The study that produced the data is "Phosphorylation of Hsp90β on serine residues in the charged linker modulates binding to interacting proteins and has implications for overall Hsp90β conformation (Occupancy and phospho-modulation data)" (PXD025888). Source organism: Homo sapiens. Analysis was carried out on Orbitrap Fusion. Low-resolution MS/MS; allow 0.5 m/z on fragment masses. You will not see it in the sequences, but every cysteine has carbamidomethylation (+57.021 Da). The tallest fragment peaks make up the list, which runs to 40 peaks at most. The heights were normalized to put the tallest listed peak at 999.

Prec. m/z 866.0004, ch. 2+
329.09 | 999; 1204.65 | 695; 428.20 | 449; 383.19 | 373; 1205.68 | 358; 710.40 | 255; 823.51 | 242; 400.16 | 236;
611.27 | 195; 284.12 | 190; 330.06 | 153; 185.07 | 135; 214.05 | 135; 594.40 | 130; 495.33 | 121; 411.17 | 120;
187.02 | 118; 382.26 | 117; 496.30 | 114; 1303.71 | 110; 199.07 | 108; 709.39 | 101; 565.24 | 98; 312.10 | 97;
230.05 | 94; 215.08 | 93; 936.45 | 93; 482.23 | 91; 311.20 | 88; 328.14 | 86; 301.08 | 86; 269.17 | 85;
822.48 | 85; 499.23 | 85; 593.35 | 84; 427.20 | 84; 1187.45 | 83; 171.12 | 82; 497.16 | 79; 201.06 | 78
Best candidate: VNDVVPWVLDVILNK(+8.01)
Confidence in the match: 0.99
PTMs: a heavy SILAC label on K15 | Chemical formula: C75[13C]6H131N17[15N]2O22 | Calculated mass: 1729.9858 Da | Explained intensity: 58% | Protein match: Proteasome adapter and scaffold protein ECM29 (ECPAS, Q5VYK3) | Position in protein: 935-949 | Precursor neutral mass: 1729.986 Da
Peak annotations:
- 214.05: b2
- 269.17: y2
- 301.08: a3
- 311.20: b3-18
- 312.10: b3-17
- 329.09: b3
- 382.26: y3
- 400.16: a4
- 411.17: b4-17
- 428.20: b4
- 495.33: y4
- 499.23: a5
- 594.40: y5
- 709.39: y6
- 822.48: y7
- 1204.65: y10
- 1205.68: y10 13C
- 1303.71: y11